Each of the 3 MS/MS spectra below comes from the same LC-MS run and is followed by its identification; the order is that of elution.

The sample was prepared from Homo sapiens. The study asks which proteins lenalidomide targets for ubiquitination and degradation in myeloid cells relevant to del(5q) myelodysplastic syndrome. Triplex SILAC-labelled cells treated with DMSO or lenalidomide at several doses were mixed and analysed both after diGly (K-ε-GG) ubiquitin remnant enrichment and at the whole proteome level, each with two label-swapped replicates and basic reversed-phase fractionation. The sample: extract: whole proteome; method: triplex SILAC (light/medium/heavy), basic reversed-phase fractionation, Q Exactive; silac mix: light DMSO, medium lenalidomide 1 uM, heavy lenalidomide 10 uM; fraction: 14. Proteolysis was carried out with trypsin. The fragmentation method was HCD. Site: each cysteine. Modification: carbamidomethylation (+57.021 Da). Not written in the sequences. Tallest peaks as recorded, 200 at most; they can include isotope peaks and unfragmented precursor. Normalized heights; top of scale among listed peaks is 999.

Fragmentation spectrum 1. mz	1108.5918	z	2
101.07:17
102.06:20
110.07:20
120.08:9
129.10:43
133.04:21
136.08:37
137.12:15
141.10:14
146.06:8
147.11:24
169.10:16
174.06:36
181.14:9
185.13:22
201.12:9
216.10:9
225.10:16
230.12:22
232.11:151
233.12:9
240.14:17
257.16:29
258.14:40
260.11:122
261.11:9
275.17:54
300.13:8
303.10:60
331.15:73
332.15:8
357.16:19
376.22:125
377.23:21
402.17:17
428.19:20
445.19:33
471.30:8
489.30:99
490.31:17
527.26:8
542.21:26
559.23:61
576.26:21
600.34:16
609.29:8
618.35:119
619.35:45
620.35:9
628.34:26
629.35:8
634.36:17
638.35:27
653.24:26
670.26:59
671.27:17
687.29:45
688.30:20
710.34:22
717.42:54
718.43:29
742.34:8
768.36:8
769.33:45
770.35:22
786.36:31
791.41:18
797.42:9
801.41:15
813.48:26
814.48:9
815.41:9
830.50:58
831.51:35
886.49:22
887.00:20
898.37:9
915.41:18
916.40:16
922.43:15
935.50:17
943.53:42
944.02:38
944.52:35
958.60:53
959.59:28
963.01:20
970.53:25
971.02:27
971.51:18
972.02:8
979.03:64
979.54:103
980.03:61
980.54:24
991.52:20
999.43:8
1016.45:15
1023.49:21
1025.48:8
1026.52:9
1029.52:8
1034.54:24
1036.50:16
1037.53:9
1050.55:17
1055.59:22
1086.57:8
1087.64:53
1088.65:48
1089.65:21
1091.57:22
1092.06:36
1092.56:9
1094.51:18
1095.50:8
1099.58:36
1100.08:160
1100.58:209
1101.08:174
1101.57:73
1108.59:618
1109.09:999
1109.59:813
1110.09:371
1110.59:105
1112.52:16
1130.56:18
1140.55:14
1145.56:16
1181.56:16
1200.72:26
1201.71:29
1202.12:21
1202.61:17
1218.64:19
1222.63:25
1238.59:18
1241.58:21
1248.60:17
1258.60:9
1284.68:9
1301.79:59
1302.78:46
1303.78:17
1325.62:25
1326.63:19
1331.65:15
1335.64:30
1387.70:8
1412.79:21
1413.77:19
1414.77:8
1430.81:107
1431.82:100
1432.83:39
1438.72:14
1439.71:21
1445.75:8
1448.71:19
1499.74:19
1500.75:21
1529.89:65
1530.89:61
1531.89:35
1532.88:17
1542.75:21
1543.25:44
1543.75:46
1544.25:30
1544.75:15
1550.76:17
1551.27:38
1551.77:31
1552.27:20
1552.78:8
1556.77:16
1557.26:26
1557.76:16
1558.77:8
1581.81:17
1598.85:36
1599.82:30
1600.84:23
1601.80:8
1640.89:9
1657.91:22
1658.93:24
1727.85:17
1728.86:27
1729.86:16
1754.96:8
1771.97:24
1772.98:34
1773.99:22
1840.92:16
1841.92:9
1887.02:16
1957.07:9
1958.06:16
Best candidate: CVANNQVETLEKLVELTQK (almost certain, 99%)
Precursor mass error: +7.8 ppm
Bonds covered: 17 of 18
Protein match: Leucine-rich PPR motif-containing protein, mitochondrial (LRPPRC, P42704)
Peaks accounted for: 101.07 -> Imm-Q, 102.06 -> Imm-E, 129.10 -> y1-H2O, 133.04 -> a1, 147.11 -> y1, 230.12 -> TQ internal, 232.11 -> a2, 233.12 -> a2 13C, 257.16 -> y2-H2O, 258.14 -> y2-NH3, 260.11 -> b2, 261.11 -> b2 13C, 275.17 -> y2, 331.15 -> b3, 332.15 -> b3 13C, 357.16 -> NNQ internal, 376.22 -> y3, 377.23 -> y3 13C, 428.19 -> ANNQ internal, 445.19 -> b4, 471.30 -> y4-H2O, 489.30 -> y4, 490.31 -> y4 13C, 542.21 -> b5-NH3, 559.23 -> b5, 600.34 -> y5-H2O, 618.35 -> y5, 619.35 -> y5 13C, 620.35 -> y5 13C2, 670.26 -> b6-NH3, 687.29 -> b6, 688.30 -> b6 13C, 717.42 -> y6, 718.43 -> y6 13C, 768.36 -> b7-H2O, 769.33 -> b7-NH3, 786.36 -> b7, 791.41 -> b14-NH3++, 813.48 -> y7-NH3, 814.48 -> y7-NH3 13C, 830.50 -> y7, 831.51 -> y7 13C, 886.49 -> y15++, 887.00 -> y15++ 13C, 898.37 -> b8-NH3, 915.41 -> b8, 943.53 -> y16++, 958.60 -> y8, 963.01 -> b17-NH3++, 970.53 -> y17-NH3++, 971.02 -> y17-NH3++ 13C, 971.51 -> b17++, 979.03 -> y17++, 999.43 -> b9-NH3, 1016.45 -> b9, 1026.52 -> b18-H2O++, 1087.64 -> y9, 1088.65 -> y9 13C, 1089.65 -> y9 13C2, 1099.58 -> precursor-H2O++, 1100.08 -> precursor-NH3++, 1100.58 -> precursor-NH3++ 13C, 1101.08 -> precursor-NH3++ 13C2, 1101.57 -> precursor-NH3++ 13C3, 1108.59 -> precursor++, 1109.09 -> precursor++ 13C, 1109.59 -> precursor++ 13C2, 1110.09 -> precursor++ 13C3, 1112.52 -> b10-NH3, 1200.72 -> y10, 1258.60 -> b11, 1301.79 -> y11, 1412.79 -> y12-H2O, 1413.77 -> y12-NH3, 1414.77 -> y12-NH3 13C, 1430.81 -> y12, 1431.82 -> y12 13C, 1432.83 -> y12 13C2, 1499.74 -> b13, 1500.75 -> b13 13C, 1529.89 -> y13, 1530.89 -> y13 13C, 1531.89 -> y13 13C2, 1532.88 -> y13 13C3, 1581.81 -> b14-NH3, 1598.85 -> b14, 1640.89 -> y14-NH3, 1657.91 -> y14, 1658.93 -> y14 13C, 1727.85 -> b15, 1728.86 -> b15 13C, 1729.86 -> b15 13C2, 1754.96 -> y15-NH3, 1771.97 -> y15, 1772.98 -> y15 13C, 1773.99 -> y15 13C2, 1957.07 -> y17

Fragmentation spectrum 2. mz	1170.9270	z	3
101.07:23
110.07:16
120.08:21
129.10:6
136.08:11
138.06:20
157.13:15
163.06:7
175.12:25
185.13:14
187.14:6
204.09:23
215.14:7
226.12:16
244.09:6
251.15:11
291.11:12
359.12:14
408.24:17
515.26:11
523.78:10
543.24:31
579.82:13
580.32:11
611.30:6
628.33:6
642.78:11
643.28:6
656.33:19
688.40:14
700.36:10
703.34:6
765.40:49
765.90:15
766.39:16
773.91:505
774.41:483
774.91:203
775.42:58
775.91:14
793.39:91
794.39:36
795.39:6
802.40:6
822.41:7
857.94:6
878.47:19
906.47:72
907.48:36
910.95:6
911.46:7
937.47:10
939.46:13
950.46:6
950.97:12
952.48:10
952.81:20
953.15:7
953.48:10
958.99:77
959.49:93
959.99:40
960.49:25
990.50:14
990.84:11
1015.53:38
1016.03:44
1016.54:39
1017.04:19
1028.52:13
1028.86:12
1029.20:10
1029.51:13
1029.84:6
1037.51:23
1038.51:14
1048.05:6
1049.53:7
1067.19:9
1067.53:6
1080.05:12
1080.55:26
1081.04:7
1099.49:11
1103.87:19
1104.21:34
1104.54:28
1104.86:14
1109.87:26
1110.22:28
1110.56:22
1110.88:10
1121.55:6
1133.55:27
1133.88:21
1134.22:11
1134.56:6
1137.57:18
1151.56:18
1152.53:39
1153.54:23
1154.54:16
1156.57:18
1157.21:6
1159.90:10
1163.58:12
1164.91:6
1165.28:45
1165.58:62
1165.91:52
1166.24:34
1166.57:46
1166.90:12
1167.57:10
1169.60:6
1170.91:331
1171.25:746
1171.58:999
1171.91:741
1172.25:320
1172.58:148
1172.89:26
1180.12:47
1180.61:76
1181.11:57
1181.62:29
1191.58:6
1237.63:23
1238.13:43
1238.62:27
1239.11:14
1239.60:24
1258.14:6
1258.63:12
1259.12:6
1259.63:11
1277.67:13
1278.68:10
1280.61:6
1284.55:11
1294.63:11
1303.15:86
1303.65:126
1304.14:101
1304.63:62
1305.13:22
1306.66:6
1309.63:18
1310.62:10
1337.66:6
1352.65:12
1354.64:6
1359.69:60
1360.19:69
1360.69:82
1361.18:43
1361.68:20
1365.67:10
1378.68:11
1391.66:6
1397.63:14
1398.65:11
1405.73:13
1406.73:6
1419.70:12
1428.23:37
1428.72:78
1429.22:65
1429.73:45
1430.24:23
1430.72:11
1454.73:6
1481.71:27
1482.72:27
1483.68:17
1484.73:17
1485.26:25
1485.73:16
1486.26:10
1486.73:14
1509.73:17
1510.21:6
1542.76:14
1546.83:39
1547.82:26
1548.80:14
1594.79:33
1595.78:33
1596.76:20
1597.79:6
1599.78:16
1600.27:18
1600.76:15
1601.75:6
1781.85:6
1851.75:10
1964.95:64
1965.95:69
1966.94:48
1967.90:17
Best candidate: LAQDDLHIMDSLELPTGDPQYLTELAHYRR (almost certain, 99%)
Precursor mass error: +9.8 ppm
Bonds covered: 15 of 29
Protein match: Large ribosomal subunit protein uL4m (MRPL4, Q9BYD3)
Peaks accounted for: 101.07 -> Imm-Q, 110.07 -> Imm-H, 136.08 -> Imm-Y, 157.13 -> a2, 175.12 -> y1, 185.13 -> b2, 187.14 -> LT-CO internal, 215.14 -> LT internal, 226.12 -> PQ internal, 244.09 -> QD internal, 251.15 -> LH internal, 359.12 -> QDD internal, 408.24 -> y6++, 543.24 -> b5, 579.82 -> y9++, 580.32 -> y9++ 13C, 628.33 -> a6, 656.33 -> b6, 765.40 -> y12-NH3++, 765.90 -> y12-NH3++ 13C, 773.91 -> y12++, 774.41 -> y12++ 13C, 774.91 -> y12++ 13C2, 775.42 -> y12++ 13C3, 793.39 -> b7, 794.39 -> b7 13C, 795.39 -> b7 13C2, 822.41 -> y13-H2O++, 878.47 -> a8, 906.47 -> b8, 907.48 -> b8 13C, 950.46 -> y16-NH3++, 950.97 -> y16-NH3++ 13C, 958.99 -> y16++, 959.49 -> y16++ 13C, 959.99 -> y16++ 13C2, 960.49 -> y16++ 13C3, 1015.53 -> y17++, 1016.03 -> y17++ 13C, 1016.54 -> y17++ 13C2, 1017.04 -> y17++ 13C3, 1028.52 -> y8-NH3, 1037.51 -> b9, 1038.51 -> b9 13C, 1080.05 -> y18++, 1080.55 -> y18++ 13C, 1152.53 -> b10, 1153.54 -> b10 13C, 1154.54 -> b10 13C2, 1164.91 -> precursor-H2O+++, 1170.91 -> precursor+++, 1171.25 -> precursor+++ 13C, 1171.58 -> precursor+++ 13C2, 1171.91 -> precursor+++ 13C3, 1180.12 -> y20++, 1180.61 -> y20++ 13C, 1181.11 -> y20++ 13C2, 1181.62 -> y20++ 13C3, 1237.63 -> y21++, 1238.13 -> y21++ 13C, 1294.63 -> y22-NH3++, 1303.15 -> y22++, 1303.65 -> y22++ 13C, 1304.14 -> y22++ 13C2, 1352.65 -> b12, 1359.69 -> y23++, 1360.19 -> y23++ 13C, 1360.69 -> y23++ 13C2, 1361.18 -> y23++ 13C3, 1419.70 -> y24-NH3++, 1428.23 -> y24++, 1481.71 -> b13, 1482.72 -> b13 13C, 1484.73 -> y25++, 1546.83 -> y12, 1547.82 -> y12 13C, 1594.79 -> b14, 1595.78 -> b14 13C, 1599.78 -> y27++, 1964.95 -> b18, 1965.95 -> b18 13C, 1966.94 -> b18 13C2

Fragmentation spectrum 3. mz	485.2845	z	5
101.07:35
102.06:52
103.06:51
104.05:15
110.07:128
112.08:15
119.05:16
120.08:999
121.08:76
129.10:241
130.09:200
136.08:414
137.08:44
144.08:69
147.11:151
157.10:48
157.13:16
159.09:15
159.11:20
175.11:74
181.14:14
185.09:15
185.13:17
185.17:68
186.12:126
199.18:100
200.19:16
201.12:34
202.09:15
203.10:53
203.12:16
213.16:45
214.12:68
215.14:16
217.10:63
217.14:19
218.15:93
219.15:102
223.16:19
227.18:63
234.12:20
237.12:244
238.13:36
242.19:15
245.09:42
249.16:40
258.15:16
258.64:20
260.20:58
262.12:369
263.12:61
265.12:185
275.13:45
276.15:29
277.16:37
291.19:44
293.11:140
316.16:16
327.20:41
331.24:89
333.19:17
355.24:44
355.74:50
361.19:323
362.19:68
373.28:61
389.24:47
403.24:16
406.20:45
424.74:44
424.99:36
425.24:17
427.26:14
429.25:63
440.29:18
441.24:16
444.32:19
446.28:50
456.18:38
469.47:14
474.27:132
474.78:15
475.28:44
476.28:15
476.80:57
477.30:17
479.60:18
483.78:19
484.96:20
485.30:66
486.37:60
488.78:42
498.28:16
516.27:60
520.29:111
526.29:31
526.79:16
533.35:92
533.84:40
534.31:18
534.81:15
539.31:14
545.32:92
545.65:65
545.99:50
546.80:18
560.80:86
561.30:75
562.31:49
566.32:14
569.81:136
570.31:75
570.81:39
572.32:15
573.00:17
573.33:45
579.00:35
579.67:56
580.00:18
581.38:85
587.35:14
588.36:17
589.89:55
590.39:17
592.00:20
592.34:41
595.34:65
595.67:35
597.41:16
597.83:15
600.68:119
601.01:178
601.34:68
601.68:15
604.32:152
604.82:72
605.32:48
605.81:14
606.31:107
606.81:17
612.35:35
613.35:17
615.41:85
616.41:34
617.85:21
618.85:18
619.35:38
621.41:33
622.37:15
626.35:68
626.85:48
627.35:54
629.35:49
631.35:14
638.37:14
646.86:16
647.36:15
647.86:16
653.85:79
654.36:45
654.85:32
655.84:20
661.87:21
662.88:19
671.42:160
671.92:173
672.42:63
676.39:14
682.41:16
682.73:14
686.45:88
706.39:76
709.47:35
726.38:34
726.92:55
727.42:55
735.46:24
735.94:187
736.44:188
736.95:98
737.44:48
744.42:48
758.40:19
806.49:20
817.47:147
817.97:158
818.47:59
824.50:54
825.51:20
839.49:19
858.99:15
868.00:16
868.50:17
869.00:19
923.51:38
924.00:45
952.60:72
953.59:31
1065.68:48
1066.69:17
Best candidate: FNVLLTTYEYIIKDKHILAK (almost certain, 99%)
Precursor mass error: +7.8 ppm
Bonds covered: 18 of 19
Peaks accounted for: 102.06 -> Imm-E, 110.07 -> Imm-H, 120.08 -> Imm-F, 121.08 -> Imm-F 13C, 129.10 -> y1-H2O, 130.09 -> y1-NH3, 136.08 -> Imm-Y, 137.08 -> Imm-Y 13C, 147.11 -> y1, 157.13 -> LA-CO internal, 175.11 -> TT-CO internal, 185.09 -> TT-H2O internal, 185.13 -> LA internal, 185.17 -> VL-CO internal, 186.12 -> NV-CO internal, 199.18 -> LL-CO internal, 200.19 -> LL-CO internal 13C, 201.12 -> y2-NH3, 203.10 -> TT internal, 213.16 -> VL internal, 214.12 -> NV internal, 215.14 -> LT internal, 218.15 -> y2, 227.18 -> LL internal, 234.12 -> a2, 237.12 -> TY-CO internal, 238.13 -> TY-CO internal 13C, 242.19 -> IK internal, 245.09 -> b2-NH3, 249.16 -> YI-CO internal, 262.12 -> b2, 263.12 -> b2 13C, 265.12 -> TY internal, 277.16 -> YI internal, 291.19 -> y5++, 293.11 -> YE internal, 327.20 -> NVL internal, 331.24 -> y3, 333.19 -> a3, 355.24 -> y6++, 361.19 -> b3, 362.19 -> b3 13C, 406.20 -> EYI internal, 440.29 -> NVLL internal, 444.32 -> y4, 446.28 -> a4, 456.18 -> YEY internal, 474.27 -> b4, 475.28 -> b4 13C, 476.28 -> b4 13C2, 476.80 -> y8++, 477.30 -> y8++ 13C, 533.35 -> y9++, 545.32 -> y13+++, 545.65 -> y13+++ 13C, 545.99 -> y13+++ 13C2, 579.00 -> y14+++, 581.38 -> y5, 587.35 -> b5, 589.89 -> y10++, 590.39 -> y10++ 13C, 671.42 -> y11++, 671.92 -> y11++ 13C, 672.42 -> y11++ 13C2, 709.47 -> y6, 735.94 -> y12++, 736.44 -> y12++ 13C, 736.95 -> y12++ 13C2, 806.49 -> y7-H2O, 817.47 -> y13++, 817.97 -> y13++ 13C, 818.47 -> y13++ 13C2, 824.50 -> y7, 825.51 -> y7 13C, 858.99 -> y14-H2O++, 868.00 -> y14++, 868.50 -> y14++ 13C, 869.00 -> y14++ 13C2, 952.60 -> y8, 1065.68 -> y9, 1066.69 -> y9 13C